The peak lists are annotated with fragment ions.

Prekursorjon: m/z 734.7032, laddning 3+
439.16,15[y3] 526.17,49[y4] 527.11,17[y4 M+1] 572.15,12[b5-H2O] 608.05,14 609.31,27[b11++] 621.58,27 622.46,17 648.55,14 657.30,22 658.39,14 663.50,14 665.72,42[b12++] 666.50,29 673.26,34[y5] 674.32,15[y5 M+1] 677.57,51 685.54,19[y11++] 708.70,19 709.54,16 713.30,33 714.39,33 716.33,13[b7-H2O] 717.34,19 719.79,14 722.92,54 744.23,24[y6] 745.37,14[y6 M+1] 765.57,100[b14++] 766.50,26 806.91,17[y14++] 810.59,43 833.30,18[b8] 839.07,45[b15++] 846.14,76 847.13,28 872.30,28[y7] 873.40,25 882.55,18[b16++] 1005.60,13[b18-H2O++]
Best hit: [Carbamidomethyl]-FANSLSGVQQQLQAFSTYR (confidence 65%) / other (confidence 35%)
Neutral mass: 2201.088 Da

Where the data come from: Proteolysis: trypsin. The technique used to fragment the peptides was CID. Fragment masses are of low resolution, good to about 0.5 m/z.